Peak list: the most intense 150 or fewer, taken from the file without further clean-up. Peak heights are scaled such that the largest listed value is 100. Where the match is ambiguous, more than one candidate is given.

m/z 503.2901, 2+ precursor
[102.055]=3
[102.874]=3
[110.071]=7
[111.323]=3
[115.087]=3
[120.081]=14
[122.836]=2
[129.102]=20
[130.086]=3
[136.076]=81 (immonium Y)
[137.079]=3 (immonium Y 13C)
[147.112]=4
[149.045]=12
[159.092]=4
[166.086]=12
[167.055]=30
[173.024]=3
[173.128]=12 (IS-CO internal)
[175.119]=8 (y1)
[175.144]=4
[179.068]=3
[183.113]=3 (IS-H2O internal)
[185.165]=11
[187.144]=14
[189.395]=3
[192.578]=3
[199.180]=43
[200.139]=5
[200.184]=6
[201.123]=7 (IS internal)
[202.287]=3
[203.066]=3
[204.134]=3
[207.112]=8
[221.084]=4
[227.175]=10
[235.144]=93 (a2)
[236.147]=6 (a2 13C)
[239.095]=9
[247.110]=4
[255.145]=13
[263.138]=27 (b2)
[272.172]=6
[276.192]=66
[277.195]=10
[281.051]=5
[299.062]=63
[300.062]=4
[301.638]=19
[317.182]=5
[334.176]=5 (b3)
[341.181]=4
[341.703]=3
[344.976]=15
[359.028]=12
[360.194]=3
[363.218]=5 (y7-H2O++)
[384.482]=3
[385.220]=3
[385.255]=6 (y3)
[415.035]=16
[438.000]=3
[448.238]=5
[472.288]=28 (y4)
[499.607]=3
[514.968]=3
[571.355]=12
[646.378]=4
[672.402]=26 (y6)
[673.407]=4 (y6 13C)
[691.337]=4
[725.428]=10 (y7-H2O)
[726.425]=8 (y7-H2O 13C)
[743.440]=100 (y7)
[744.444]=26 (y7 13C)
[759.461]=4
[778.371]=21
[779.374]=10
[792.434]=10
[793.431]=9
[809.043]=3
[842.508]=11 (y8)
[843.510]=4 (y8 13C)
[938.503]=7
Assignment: YVAISSPLR (95%)
Modified residues: none | Molecular formula: C46H76N12O13 | Calculated monoisotopic mass: 1004.5655 Da | Precursor mass error: +0.2 ppm | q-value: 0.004 | Source protein: Olfactory receptor (LOC108703472, A0A8J0U1T8) | Neutral mass: 1004.566 Da

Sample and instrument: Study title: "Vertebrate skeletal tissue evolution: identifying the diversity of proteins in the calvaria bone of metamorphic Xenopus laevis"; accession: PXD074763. Sample: Xenopus laevis. Sample conditions: material: calvaria bone (frontoparietal); time: stage NF60 (metamorphic tadpole). The protease used was trypsin. Instrument = Q Exactive HF-X; fragmentation = HCD.